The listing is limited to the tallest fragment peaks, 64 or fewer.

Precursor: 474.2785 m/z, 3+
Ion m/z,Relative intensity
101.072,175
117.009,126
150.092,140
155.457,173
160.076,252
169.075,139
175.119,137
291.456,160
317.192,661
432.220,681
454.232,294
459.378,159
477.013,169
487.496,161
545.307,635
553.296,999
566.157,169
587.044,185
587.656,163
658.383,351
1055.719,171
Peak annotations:
- y1 +R, 175.119
- y3 +AA, 317.192
- y4 +D, 432.220
- y5 +I, 545.307
- y6 +L, 658.383
- b4, 454.232
- b5 +V, 553.296
- imm Q, 101.072
Possible sequences:
1. DPQLVPILIDAAR	99%
Elemental formula: C64H109N17O19 | Backbone bonds with an ion: 7 of 12 | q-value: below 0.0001 | Protein's organism: Mus musculus | Measured neutral mass: 1419.814 Da

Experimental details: The sample analysed here came from Mus musculus. Ten commonly used mouse syngeneic tumor models were characterised by proteomics, alongside genomics and transcriptomics, to compare them with human tumors for immuno-oncology model selection. Cells grown in vitro and tumors grown in immunocompetent strain-matched mice were split into membrane-enriched and soluble fractions. These runs are membrane fractions, one per model. Experimental condition: strain: MC38; tumor type: colorectal cancer; extract: membrane-enriched fraction. Proteolysis was carried out with trypsin. Fragmentation by HCD; spectra measured on Q Exactive.